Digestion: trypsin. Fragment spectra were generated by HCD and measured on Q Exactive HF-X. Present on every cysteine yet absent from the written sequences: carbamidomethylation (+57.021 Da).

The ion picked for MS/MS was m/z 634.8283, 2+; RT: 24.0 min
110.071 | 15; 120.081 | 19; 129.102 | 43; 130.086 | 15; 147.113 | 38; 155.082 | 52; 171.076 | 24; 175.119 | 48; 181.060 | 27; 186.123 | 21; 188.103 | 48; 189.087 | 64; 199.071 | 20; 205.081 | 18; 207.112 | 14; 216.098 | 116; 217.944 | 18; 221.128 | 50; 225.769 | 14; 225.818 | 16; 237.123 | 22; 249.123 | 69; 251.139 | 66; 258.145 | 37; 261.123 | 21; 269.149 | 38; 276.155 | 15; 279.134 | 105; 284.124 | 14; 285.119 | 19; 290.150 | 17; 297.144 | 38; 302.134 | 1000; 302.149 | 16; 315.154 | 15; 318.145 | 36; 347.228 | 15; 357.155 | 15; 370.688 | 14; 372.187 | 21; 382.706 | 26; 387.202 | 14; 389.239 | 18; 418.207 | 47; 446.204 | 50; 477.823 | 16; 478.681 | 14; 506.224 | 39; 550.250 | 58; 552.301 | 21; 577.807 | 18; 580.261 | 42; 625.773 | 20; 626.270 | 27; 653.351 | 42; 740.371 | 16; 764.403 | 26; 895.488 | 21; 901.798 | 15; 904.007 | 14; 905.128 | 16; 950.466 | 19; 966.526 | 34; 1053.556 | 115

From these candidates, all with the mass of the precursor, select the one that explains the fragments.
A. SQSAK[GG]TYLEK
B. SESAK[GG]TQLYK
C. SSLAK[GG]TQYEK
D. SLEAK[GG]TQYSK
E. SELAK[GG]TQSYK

A (SQSAK[GG]TYLEK). Ion matches (b and y): 9 for A, 1 for B, 2 for C, 1 for D and 1 for E.

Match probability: 99%
Ion assignments: y1 147.113; y2 276.155; y3 389.239; y4 552.301; y5 653.351; y6 895.488; y7 966.526; y8 1053.556; b2 216.098; y1-H2O 129.102; y1-NH3 130.086; y2-H2O 258.145; b2-NH3 199.071; b3-H2O 285.119; a2 188.103